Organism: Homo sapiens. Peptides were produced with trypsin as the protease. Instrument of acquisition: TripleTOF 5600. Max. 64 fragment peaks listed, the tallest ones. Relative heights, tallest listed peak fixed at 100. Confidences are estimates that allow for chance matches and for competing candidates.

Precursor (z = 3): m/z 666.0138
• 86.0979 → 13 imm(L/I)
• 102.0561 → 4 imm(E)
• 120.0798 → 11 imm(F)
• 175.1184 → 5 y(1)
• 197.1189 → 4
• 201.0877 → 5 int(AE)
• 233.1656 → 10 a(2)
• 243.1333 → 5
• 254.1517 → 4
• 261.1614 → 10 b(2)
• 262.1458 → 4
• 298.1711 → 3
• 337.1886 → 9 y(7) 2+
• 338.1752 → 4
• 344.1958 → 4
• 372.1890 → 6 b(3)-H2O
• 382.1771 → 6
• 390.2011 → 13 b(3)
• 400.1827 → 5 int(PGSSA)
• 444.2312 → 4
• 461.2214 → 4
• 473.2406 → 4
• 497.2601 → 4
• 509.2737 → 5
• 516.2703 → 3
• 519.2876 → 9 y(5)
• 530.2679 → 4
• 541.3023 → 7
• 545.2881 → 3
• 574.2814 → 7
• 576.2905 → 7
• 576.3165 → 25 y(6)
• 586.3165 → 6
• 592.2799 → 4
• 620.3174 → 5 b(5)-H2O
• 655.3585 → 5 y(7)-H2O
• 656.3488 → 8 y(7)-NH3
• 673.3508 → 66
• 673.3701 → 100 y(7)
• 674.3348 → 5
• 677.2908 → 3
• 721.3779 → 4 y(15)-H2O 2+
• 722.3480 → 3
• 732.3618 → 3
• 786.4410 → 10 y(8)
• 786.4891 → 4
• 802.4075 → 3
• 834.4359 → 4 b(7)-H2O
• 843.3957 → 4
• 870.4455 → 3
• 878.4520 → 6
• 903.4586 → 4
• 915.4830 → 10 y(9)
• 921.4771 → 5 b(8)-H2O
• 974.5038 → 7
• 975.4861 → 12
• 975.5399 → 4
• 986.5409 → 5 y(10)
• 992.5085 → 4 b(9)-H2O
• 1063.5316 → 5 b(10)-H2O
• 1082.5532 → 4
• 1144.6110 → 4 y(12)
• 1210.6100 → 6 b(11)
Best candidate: FLEFTTLSAAELPGSSAVR [99%]
Monoisotopic mass: 1995.0313 Da | Explained intensity: 56% | Cleavages seen: 10 of 18 | From protein: Raftlin (RFTN1, Q14699) | Position in protein: 40-58 | Organism: Homo sapiens | Stretches of unproven order: F1-L2, F4-L7, S8-A9, S15-V18